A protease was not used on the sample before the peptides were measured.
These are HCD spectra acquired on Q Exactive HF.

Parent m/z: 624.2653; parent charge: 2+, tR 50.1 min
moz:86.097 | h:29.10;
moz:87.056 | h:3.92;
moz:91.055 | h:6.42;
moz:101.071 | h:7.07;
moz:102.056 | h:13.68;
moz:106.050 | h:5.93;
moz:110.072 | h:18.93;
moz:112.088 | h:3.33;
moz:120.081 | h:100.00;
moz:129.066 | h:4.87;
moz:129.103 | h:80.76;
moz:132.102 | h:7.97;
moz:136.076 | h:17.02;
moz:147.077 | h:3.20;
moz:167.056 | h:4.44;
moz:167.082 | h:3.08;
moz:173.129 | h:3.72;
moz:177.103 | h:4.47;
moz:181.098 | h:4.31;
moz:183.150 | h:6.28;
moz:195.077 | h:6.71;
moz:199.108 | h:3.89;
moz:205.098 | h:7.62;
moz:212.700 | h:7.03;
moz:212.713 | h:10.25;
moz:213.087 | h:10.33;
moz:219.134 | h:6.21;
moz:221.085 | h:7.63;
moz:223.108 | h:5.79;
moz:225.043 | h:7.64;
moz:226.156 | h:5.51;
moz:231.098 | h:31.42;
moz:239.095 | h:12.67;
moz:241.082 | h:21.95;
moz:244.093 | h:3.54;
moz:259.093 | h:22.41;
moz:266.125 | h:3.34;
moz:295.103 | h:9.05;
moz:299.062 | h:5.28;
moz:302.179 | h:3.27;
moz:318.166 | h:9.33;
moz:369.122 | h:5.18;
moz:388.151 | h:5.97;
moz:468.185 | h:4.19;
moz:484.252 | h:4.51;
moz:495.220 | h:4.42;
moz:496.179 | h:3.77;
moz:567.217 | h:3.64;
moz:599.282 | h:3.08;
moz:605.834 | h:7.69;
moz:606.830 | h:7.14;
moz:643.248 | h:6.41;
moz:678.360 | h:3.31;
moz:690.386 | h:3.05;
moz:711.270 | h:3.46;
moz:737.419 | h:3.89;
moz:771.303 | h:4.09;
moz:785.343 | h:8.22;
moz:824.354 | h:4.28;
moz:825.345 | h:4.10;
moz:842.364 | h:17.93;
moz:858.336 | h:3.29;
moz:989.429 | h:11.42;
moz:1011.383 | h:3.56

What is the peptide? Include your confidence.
{"EEFGGEDHQSL": "firm, 99%"}

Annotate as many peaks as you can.
120.081 → imm(F)
231.098 → a2
86.097 → imm(L/I)
259.093 → b2
241.082 → b2-H2O
110.072 → imm(H)
842.364 → y8
102.056 → a1
989.429 → y9
785.343 → y7
132.102 → y1
205.098 → internal-FG
101.071 → imm(Q)
219.134 → y2
388.151 → b3-H2O
484.252 → y4
177.103 → internal-FG-CO
495.220 → y9++
824.354 → y8-H2O
468.185 → internal-DHQS
825.345 → y8-NH3
1011.383 → b9-H2O
244.093 → internal-GGE
266.125 → internal-HQ
599.282 → y5

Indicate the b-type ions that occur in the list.
b2.

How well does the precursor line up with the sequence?
Error in ppm: +4.7 (calculated m/z 624.2624).

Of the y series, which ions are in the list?
y1, y2, y4, y5, y7, y8 and y9.